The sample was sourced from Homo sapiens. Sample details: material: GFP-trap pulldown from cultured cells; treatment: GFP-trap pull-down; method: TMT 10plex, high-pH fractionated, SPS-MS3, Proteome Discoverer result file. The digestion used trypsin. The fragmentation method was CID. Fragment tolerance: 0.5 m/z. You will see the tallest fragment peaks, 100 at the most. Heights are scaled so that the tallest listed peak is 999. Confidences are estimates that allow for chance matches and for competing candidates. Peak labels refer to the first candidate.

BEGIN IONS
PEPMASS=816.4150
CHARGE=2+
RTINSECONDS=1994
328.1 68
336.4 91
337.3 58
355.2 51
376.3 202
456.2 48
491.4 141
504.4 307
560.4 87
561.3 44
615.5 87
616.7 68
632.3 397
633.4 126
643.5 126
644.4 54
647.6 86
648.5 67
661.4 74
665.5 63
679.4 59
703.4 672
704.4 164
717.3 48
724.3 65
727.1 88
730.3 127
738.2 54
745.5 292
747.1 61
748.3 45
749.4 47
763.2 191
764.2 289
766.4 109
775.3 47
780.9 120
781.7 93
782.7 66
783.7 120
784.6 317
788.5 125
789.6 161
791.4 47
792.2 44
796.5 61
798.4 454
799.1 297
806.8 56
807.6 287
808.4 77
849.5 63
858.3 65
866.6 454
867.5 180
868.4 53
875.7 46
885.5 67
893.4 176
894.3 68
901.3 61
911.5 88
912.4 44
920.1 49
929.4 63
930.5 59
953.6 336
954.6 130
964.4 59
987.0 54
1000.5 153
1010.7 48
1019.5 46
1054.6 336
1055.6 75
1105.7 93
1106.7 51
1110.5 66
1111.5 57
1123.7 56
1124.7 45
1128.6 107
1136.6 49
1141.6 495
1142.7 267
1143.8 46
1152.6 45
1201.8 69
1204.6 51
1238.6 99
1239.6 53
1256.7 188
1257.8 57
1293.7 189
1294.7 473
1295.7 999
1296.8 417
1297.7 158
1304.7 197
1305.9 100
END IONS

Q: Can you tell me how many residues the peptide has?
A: 13 amino acid residues.

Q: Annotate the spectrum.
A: 328.1: b4; 376.3: y1; 491.4: b5; 504.4: y2; 560.4: b6-H2O; 632.3: y3; 633.4: y3 13C; 661.4: b7-H2O; 679.4: b7; 703.4: y4; 704.4: y4 13C; 745.5: y11++; 749.4: b8-NH3; 766.4: b8; 780.9: y12++; 807.6: precursor-H2O++; 849.5: y5-NH3; 866.6: y5; 867.5: y5 13C; 911.5: b9-H2O; 929.4: b9; 953.6: y6; 954.6: y6 13C; 1000.5: b10; 1054.6: y7; 1055.6: y7 13C; 1110.5: b11-H2O; 1123.7: y8-H2O; 1128.6: b11; 1141.6: y8; 1142.7: y8 13C; 1238.6: b12-H2O; 1256.7: b12; 1257.8: b12 13C; 1304.7: y9; 1305.9: y9 13C

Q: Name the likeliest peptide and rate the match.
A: AAGQYSTSYAQQK(tmt)
Estimated probability: 0.99
Other possibilities: nothing close

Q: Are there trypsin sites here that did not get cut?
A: It has none.

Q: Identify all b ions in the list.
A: b4, b5, b7, b8, b9, b10, b11 and b12.

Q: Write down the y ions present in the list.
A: y1, y2, y3, y4, y5, y6, y7, y8, y9, y11 and y12.

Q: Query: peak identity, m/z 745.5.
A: You are looking at y11++ at m/z 745.5, which corresponds to the last 11 residues (GQYSTSYAQQK), charge 2+.